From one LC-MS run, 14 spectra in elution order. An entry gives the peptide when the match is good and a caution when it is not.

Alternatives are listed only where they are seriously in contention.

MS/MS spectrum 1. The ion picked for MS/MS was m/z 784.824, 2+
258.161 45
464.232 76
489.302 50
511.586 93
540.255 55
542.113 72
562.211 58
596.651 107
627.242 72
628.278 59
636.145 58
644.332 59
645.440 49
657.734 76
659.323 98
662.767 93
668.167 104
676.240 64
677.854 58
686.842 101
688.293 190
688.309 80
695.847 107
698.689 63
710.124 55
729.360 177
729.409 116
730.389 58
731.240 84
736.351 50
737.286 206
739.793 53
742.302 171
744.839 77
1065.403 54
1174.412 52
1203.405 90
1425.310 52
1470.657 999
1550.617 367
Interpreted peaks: 258.16 -> b_2, 464.23 -> b_4-H3PO4, 562.21 -> b_4, 729.36 -> y_6, 742.30 -> b_6-H3PO4, 1065.40 -> b_8, 1174.41 -> y_9
Suggested sequence: TRHS[Phospho]PT[Phospho]PQQSNR
Est. probability: 80%
Alternative assignments: T[Phospho]RHSPT[Phospho]PQQSNR (5%)

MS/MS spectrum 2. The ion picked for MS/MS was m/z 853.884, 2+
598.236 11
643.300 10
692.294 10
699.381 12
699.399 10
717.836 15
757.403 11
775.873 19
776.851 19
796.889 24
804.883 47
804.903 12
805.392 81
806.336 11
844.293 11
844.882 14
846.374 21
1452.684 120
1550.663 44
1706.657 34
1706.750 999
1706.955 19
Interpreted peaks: 699.38 -> y_7, 804.88 -> parent-H3PO4²⁺, 805.39 -> parent-H3PO4²⁺ 13C, 844.88 -> parent-H2O²⁺, 1452.68 -> y_15-H3PO4, 1550.66 -> y_15, 1706.75 -> parent
Suggested sequence: GVPAGNS[Phospho]DTEGGQPGRK
Est. probability: 40%
Alternative assignments: GVPAGNSDT[Phospho]EGGQPGRK (20%)

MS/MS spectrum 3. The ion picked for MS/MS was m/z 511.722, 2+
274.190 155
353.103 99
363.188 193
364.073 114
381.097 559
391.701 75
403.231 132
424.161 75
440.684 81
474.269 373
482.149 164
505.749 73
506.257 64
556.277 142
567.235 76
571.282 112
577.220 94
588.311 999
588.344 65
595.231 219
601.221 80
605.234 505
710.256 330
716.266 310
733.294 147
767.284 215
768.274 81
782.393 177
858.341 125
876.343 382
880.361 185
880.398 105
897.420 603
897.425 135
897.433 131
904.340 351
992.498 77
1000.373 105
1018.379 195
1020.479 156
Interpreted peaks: 440.68 -> y_6²⁺, 605.23 -> y_4, 716.27 -> y_5-NH3, 733.29 -> y_5, 880.36 -> y_6
Suggested sequence: AAFQSQY[Phospho]K
Est. probability: 80%
Alternative assignments: AAFQS[Phospho]QYK (15%)

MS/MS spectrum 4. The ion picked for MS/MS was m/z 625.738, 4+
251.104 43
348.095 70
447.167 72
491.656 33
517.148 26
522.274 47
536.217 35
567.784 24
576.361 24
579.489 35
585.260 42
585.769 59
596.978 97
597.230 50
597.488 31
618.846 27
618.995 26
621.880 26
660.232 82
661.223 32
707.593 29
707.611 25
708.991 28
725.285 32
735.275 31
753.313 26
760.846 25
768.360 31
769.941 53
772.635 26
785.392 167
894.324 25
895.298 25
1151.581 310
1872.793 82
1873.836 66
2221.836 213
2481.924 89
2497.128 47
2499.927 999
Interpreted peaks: 251.10 -> a_2, 522.27 -> y_4, 536.22 -> y_13³⁺, 585.26 -> y_10²⁺, 596.98 -> y_18⁴⁺, 597.23 -> y_18⁴⁺ 13C, 621.88 -> b_14³⁺, 660.23 -> b_15³⁺, 707.59 -> y_16³⁺, 2221.84 -> y_17, 2499.93 -> parent
Suggested sequence: DYTY[Phospho]RDY[Phospho]GHSSSRDDYPSR
Est. probability: 30%
Alternative assignments: DY[Phospho]TYRDY[Phospho]GHSSSRDDYPSR (25%); DY[Phospho]TY[Phospho]RDYGHSSSRDDYPSR (20%)

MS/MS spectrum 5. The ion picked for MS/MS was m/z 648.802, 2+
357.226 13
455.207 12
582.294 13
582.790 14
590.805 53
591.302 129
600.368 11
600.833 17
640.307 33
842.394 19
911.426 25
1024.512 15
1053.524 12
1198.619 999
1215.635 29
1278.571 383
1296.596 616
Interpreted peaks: 357.23 -> y_3-H3PO4, 455.21 -> y_3, 842.39 -> b_7, 911.43 -> b_8-H3PO4, 1024.51 -> b_9-H3PO4, 1296.60 -> parent
Suggested sequence: QALEREDS[Phospho]IR
Est. probability: 90%
Matched intensity: 29%
Order taken from the database: Q1-D7, S8-R10

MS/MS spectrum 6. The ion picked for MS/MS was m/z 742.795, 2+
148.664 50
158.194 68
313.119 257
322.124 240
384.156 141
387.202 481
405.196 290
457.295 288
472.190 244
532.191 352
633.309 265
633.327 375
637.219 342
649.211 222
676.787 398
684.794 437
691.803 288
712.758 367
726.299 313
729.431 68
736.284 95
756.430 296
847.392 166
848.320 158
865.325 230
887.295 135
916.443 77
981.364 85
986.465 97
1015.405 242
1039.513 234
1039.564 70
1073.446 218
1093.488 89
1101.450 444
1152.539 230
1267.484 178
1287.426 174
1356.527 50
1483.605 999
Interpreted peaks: 313.12 -> b_3, 384.16 -> b_4, 405.20 -> y_3, 633.31 -> y_5, 847.39 -> y_7, 916.44 -> y_8-H3PO4, 1101.45 -> y_9, 1356.53 -> y_12-NH3
Suggested sequence: [Gln->pyro-Glu]-QSNASS[Phospho]DVEVEEK
Est. probability: 75%
Alternative assignments: [Gln->pyro-Glu]-QSNAS[Phospho]SDVEVEEK (25%)

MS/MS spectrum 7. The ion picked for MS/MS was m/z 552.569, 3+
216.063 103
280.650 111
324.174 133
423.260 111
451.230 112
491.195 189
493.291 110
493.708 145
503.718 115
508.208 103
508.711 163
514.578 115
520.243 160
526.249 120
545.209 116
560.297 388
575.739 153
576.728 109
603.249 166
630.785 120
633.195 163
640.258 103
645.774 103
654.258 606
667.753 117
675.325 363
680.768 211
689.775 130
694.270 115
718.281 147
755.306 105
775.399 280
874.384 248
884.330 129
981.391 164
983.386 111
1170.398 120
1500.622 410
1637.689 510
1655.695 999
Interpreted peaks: 451.23 -> b_4, 491.20 -> y_7²⁺, 508.21 -> b_8²⁺, 603.25 -> y_9²⁺, 633.20 -> int PY[Phospho]YE, 654.26 -> b_10²⁺, 667.75 -> y_10²⁺, 675.33 -> b_6, 680.77 -> b_11-H2O²⁺, 689.78 -> b_11²⁺, 694.27 -> y_11-H2O²⁺, 755.31 -> b_12²⁺, 884.33 -> y_6, 981.39 -> y_7, 1500.62 -> y_12-H2O, 1655.70 -> parent
Suggested sequence: HLAEHSPY[Phospho]YEAMK
Est. probability: 90%
Alternative assignments: HLAEHSPYY[Phospho]EAMK (5%)
Matched intensity: 51%
Order taken from the database: H1-A3, H5-S6, Y9-E10

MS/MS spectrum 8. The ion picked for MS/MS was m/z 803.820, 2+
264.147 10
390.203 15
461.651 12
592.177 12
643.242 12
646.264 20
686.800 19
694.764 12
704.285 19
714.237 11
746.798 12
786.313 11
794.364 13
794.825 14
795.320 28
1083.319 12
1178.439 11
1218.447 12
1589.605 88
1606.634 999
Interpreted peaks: 390.20 -> y_3, 646.26 -> y_9²⁺, 694.76 -> y_10-NH3²⁺, 746.80 -> y_11²⁺, 794.83 -> parent-H2O²⁺, 795.32 -> parent-NH3²⁺, 1178.44 -> y_8, 1606.63 -> parent
Suggested sequence: NSNIC[Carbamidomethyl]HY[Phospho]TFQDK
Est. probability: 70%
Alternative assignments: NSNIC[Carbamidomethyl]HYT[Phospho]FQDK (20%)

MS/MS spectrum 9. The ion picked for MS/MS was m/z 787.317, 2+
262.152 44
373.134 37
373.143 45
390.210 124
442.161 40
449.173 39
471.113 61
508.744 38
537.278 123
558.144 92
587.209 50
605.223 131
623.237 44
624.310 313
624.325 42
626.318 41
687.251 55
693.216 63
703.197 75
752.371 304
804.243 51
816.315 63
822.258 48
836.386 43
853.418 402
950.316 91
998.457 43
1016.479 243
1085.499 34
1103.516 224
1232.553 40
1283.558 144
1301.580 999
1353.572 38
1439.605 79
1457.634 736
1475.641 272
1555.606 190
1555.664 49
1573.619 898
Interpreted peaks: 262.15 -> y_2, 373.13 -> b_4-H3PO4, 390.21 -> y_3, 471.11 -> b_4, 508.74 -> y_8²⁺, 537.28 -> y_4, 558.14 -> b_5, 623.24 -> b_6-H3PO4, 624.31 -> y_5, 703.20 -> b_6-H2O, 752.37 -> y_6, 804.24 -> b_7-H2O, 822.26 -> b_7, 836.39 -> y_7-NH3, 853.42 -> y_7, 950.32 -> b_8, 1016.48 -> y_8, 1085.50 -> y_9-H2O, 1103.52 -> y_9, 1232.55 -> y_10, 1301.58 -> y_11-H3PO4, 1573.62 -> parent
Suggested sequence: SSS[Phospho]ESYTQSFQSR
Est. probability: 60%
Alternative assignments: SS[Phospho]SESYTQSFQSR (30%); S[Phospho]SSESYTQSFQSR (10%)

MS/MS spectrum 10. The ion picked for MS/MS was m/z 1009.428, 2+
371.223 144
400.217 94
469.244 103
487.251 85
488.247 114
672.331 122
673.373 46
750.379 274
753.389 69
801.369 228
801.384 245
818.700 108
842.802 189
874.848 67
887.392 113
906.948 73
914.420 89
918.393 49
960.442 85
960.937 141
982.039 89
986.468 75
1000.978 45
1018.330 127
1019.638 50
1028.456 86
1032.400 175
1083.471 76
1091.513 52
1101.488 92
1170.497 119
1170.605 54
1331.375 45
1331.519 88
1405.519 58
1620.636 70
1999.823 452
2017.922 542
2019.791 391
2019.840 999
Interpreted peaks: 400.22 -> b_4, 469.24 -> b_5-H2O, 487.25 -> b_5, 672.33 -> b_7, 750.38 -> y_7, 801.37 -> b_8, 960.44 -> parent-H3PO4²⁺, 960.94 -> parent-H3PO4²⁺ 13C, 986.47 -> b_11, 1032.40 -> y_9, 1083.47 -> b_12-H2O, 1101.49 -> b_12, 1170.50 -> b_13-H3PO4, 1405.52 -> b_15-NH3, 1620.64 -> b_17-NH3
Suggested sequence: ASLQSGQEGAGDS[Phospho]PGSQFSK
Est. probability: 90%
Matched intensity: 29%
Order taken from the database: A1-Q4, G6-Q7, G9-G11, P14-K20

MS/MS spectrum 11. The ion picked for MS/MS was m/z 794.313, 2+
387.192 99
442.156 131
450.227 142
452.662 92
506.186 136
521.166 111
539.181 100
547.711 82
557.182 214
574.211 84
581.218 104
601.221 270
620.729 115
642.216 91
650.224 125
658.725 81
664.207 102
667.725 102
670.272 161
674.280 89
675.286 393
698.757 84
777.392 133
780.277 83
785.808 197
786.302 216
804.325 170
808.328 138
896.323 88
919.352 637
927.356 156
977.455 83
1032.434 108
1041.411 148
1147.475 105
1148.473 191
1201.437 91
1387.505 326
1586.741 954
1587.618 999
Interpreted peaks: 387.19 -> b_4, 450.23 -> y_4, 601.22 -> y_9²⁺, 650.22 -> y_10-NH3²⁺, 658.73 -> y_10²⁺, 780.28 -> y_6, 785.81 -> parent-NH3²⁺, 808.33 -> b_7, 927.36 -> y_7, 1041.41 -> y_8, 1201.44 -> y_9, 1387.51 -> y_11, 1587.62 -> parent
Suggested sequence: SLADC[Carbamidomethyl]NFSY[Phospho]TSSR
Est. probability: 90%
Alternative assignments: SLADC[Carbamidomethyl]NFS[Phospho]YTSSR (5%)
Matched intensity: 37%
Order taken from the database: S1-L2, S8-Y9, T10-R13

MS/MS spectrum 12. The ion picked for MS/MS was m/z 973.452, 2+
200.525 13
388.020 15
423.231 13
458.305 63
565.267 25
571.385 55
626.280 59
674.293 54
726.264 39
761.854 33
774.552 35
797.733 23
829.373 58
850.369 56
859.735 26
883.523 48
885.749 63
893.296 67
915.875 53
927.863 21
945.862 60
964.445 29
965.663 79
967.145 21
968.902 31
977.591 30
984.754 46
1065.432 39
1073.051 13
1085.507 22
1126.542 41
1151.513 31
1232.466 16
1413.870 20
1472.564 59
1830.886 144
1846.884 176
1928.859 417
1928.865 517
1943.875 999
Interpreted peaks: 458.31 -> y_4, 565.27 -> b_5, 571.39 -> y_5, 883.52 -> y_8, 964.45 -> parent-H2O²⁺
Suggested sequence: QEGHLDSES[Phospho]PTNIPLTK
Est. probability: 75%
Alternative assignments: QEGHLDS[Phospho]ESPTNIPLTK (15%)

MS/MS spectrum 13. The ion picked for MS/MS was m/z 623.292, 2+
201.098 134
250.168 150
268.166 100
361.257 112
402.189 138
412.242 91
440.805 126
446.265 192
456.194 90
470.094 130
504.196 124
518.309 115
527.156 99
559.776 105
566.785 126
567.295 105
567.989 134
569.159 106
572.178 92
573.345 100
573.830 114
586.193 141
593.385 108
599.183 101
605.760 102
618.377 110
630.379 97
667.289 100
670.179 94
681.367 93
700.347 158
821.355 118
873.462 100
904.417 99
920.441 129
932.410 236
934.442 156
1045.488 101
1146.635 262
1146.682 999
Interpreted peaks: 932.41 -> y_7, 1045.49 -> y_8
Suggested sequence: EAIY[Phospho]NDVLTK
Est. probability: 55%

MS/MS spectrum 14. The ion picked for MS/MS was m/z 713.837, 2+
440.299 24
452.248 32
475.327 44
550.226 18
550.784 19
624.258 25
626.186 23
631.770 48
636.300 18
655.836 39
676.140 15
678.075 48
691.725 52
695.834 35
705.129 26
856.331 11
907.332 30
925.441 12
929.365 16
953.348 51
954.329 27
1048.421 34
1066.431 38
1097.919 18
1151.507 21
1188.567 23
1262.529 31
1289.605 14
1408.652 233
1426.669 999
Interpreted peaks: 550.23 -> b_5-H2O, 631.77 -> b_11-H2O²⁺, 636.30 -> y_11-H2O²⁺, 953.35 -> b_8, 1048.42 -> b_9-H2O, 1066.43 -> b_9, 1188.57 -> y_10, 1262.53 -> b_11-H2O, 1289.61 -> y_11, 1426.67 -> parent
Suggested sequence: HTAEEY[Phospho]AALLTK
Est. probability: 90%
Matched intensity: 63%
Order taken from the database: A3-A8, L10-K12

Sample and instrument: Organism(s): Homo sapiens. Recorded for this sample: strain: HEK293T; material: cell lysate; extract: TiO2 phosphopeptide enrichment. The proteins underwent trypsin digestion.